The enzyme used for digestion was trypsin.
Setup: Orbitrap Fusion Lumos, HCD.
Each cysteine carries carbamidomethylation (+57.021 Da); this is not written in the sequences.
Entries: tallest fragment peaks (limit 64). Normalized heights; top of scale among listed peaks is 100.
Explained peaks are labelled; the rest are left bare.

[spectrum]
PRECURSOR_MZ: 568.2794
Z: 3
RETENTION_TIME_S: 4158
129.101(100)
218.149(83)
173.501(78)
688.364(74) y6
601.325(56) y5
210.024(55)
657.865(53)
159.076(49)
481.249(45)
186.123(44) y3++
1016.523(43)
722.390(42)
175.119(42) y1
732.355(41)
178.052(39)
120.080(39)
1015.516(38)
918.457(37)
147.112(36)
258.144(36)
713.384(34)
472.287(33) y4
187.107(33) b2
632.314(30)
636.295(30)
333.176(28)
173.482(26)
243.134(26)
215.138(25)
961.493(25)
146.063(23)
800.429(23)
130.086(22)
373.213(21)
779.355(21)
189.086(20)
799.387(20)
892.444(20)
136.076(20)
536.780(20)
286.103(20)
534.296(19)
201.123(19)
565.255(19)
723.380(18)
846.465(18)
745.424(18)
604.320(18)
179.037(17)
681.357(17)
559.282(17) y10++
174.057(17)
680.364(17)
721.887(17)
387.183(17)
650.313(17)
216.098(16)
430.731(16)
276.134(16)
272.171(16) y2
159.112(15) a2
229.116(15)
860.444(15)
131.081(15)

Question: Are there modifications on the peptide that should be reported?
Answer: No modification to report.

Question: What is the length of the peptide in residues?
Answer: Peptide length = 16 residues.

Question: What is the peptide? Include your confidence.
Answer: VSQDGVSQDVSETVPR (secure)

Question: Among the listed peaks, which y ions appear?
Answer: y1, y2, y3, y4, y5, y6 and y10.